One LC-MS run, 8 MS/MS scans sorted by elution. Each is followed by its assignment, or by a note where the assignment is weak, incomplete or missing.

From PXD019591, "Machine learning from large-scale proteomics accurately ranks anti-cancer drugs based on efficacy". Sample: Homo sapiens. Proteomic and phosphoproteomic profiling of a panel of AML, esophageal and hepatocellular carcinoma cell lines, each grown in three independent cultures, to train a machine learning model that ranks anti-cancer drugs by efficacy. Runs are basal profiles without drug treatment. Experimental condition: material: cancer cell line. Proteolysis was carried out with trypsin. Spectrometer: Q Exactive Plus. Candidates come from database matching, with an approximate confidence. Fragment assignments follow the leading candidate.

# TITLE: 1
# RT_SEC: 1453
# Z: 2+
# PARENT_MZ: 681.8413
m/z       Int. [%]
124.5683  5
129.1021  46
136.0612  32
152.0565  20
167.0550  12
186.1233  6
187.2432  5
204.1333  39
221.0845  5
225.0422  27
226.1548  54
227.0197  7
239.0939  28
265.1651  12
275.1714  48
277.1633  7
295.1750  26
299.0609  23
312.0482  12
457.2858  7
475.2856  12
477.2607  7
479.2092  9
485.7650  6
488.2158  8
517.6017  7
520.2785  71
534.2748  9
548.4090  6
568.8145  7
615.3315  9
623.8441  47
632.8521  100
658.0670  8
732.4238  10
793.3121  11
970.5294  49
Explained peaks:
* 204.13 = y2
* 275.17 = y3
* 475.29 = y5
* 732.42 = y8
* 970.53 = y10
* 485.77 = y10++
* 226.15 = b2
* 488.22 = b9++
* 129.10 = y1-H2O
* 186.12 = y2-H2O
* 477.26 = y10-NH3++
* 520.28 = y11-H3PO4++
* 295.18 = b3-H3PO4
* 479.21 = b9-H2O++
* 632.85 = prec-H3PO4++
First choice: KPS[Phospho]HTSAVSIAGK
Estimated confidence: 98%
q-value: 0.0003

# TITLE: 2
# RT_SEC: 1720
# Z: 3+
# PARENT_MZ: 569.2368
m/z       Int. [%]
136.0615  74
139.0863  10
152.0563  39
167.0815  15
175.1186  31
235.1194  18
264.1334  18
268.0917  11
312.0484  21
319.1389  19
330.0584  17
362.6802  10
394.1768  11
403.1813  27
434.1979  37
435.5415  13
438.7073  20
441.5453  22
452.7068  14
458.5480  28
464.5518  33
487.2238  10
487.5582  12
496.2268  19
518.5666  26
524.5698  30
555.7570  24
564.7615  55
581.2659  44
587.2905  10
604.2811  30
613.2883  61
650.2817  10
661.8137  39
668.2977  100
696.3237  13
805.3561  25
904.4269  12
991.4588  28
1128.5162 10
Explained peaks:
* 175.12 = y1
* 434.20 = y4
* 581.27 = y5
* 668.30 = y6
* 805.36 = y7
* 403.18 = y7++
* 904.43 = y8
* 991.46 = y9
* 496.23 = y9++
* 1128.52 = y10
* 564.76 = y10++
* 613.29 = y11++
* 661.81 = y12++
* 441.55 = y12+++
* 650.28 = y6-H2O
* 394.18 = y7-H2O++
* 487.22 = y9-H2O++
* 555.76 = y10-H2O++
* 604.28 = y11-H2O++
* 696.32 = y13-H3PO4++
* 235.12 = PH internal
First choice: ESS[Phospho]PPHSVHSFSGDR
Estimated confidence: 95%
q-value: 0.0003

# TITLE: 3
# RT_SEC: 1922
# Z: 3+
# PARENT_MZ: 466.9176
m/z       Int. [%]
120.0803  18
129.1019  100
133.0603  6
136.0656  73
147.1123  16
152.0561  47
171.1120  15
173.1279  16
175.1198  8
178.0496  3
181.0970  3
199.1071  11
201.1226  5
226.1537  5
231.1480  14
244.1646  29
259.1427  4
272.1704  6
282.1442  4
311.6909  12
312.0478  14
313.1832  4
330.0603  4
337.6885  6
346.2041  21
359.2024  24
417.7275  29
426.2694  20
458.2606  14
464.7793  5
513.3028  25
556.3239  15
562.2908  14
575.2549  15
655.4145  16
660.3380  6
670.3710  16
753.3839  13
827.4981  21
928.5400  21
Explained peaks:
* 147.11 = y1
* 244.16 = y2
* 753.38 = y6
* 562.29 = y10++
* 129.10 = y1-H2O
* 226.15 = y2-H2O
* 313.18 = y3-H3PO4
* 426.27 = y4-H3PO4
* 655.41 = y6-H3PO4
* 827.50 = y8-H3PO4
* 928.54 = y9-H3PO4
* 464.78 = y9-H3PO4++
* 513.30 = y10-H3PO4++
* 259.14 = b2-NH3
* 120.08 = imm(F)
First choice: KFPTTATKIS[Phospho]PK
Estimated confidence: 99%

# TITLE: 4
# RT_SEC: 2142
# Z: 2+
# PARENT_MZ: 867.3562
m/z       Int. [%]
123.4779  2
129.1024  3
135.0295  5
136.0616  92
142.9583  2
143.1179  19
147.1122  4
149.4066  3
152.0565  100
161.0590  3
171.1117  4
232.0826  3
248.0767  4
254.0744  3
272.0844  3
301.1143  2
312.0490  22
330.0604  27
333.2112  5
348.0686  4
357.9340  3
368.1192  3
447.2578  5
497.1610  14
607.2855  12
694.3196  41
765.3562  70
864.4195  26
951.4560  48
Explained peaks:
* 147.11 = y1
* 333.21 = y3
* 447.26 = y4
* 607.29 = y5
* 694.32 = y6
* 765.36 = y7
* 864.42 = y8
* 951.46 = y9
* 171.11 = b2
* 129.10 = y1-H2O
* 143.12 = a2
* 368.12 = ISS[Phospho] internal
First choice: GISS[Phospho]DNESVASC[Carbamidomethyl]NSVK
Estimated confidence: 55%
Next best: GIS[Phospho]SDNESVASC[Carbamidomethyl]NSVK (45%)
The fragments leave the site open.

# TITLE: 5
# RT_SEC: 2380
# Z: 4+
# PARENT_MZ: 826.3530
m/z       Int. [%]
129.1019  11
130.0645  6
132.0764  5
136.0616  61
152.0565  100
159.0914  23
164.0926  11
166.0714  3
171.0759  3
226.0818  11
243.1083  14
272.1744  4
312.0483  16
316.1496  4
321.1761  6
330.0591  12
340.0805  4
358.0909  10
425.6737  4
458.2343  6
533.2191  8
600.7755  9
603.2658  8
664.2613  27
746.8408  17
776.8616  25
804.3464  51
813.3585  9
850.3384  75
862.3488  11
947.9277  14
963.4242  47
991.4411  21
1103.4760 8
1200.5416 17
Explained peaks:
* 321.18 = y3
* 458.23 = y4
* 862.35 = y15++
* 533.22 = b5
* 664.26 = b6
* 850.34 = b7
* 425.67 = b7++
* 963.42 = b8
* 603.27 = b10++
* 129.10 = y1-H2O
* 813.36 = y15-H3PO4++
* 316.15 = SLD internal
* 159.09 = imm(W)
First choice: KSDSDMWINQSSSLDSS[Phospho]TSSQEHLNHSSK
Estimated confidence: 20%
Next best: KSDSDMWINQSSSLDS[Phospho]STSSQEHLNHSSK (20%); KSDSDMWINQSSSLDSSTS[Phospho]SQEHLNHSSK (20%); KSDSDMWINQSSSLDSSTSS[Phospho]QEHLNHSSK (20%); something else (20%)
The fragments leave the site open.

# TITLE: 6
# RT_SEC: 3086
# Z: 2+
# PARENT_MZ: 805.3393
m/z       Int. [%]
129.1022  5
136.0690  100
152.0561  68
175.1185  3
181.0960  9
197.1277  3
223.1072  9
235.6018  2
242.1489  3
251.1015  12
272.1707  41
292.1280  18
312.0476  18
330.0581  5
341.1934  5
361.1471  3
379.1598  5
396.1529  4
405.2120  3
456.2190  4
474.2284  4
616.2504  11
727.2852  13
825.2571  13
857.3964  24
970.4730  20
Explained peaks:
* 175.12 = y1
* 272.17 = y2
* 251.10 = b2
* 341.19 = y3-H3PO4
* 456.22 = y4-H3PO4
* 616.25 = y5-H3PO4
* 825.26 = y6-NH3
* 857.40 = y7-H3PO4
* 970.47 = y8-H3PO4
* 396.15 = b3-H2O
* 223.11 = a2
* 379.16 = SYQ internal
* 405.21 = YQL internal
First choice: YSYQLLQC[Carbamidomethyl]DS[Phospho]PR
Estimated confidence: 99%

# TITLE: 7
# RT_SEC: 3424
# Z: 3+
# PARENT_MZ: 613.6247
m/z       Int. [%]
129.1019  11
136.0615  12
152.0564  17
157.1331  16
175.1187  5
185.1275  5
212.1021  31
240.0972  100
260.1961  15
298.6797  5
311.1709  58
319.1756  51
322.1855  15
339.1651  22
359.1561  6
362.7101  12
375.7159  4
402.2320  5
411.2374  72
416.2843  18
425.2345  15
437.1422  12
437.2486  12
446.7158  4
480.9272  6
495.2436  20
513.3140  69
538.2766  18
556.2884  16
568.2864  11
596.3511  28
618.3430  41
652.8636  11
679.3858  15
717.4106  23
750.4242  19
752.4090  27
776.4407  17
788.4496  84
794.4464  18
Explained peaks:
* 175.12 = y1
* 513.31 = y4
* 446.72 = y7++
* 495.24 = y8++
* 185.13 = b2
* 322.19 = b3
* 556.29 = b5
* 596.35 = y5-H3PO4
* 298.68 = y5-H3PO4++
* 794.45 = y7-H3PO4
* 538.28 = b5-H2O
* 752.41 = b7-H3PO4
* 425.23 = b8-H3PO4++
* 157.13 = a2
First choice: ALHSFIT[Phospho]PPTT[Phospho]PQLR
Estimated confidence: 95%

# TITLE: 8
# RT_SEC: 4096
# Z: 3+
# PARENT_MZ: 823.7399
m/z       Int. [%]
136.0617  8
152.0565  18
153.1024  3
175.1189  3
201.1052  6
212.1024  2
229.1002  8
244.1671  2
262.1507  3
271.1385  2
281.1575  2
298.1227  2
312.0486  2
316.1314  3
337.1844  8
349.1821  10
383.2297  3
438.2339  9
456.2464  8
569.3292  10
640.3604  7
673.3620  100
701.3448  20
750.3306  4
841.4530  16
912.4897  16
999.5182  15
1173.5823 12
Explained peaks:
* 175.12 = y1
* 262.15 = y2
* 349.18 = y3
* 673.36 = y6
* 337.18 = y6++
* 750.33 = y14++
* 841.45 = y8-H3PO4
* 912.49 = y9-H3PO4
* 999.52 = y10-H3PO4
* 1173.58 = y12-H3PO4
* 701.34 = y14-H3PO4++
* 456.25 = b5-H2O
* 569.33 = b6-H2O
* 201.11 = PM-CO internal
* 212.10 = PN internal
* 229.10 = PM internal
* 271.14 = AAGA internal
* 298.12 = PMS-H2O internal
* 316.13 = PMS internal
First choice: LSVSSLLAAGAPMSSSAS[Phospho]VPNLSSR
Estimated confidence: 90%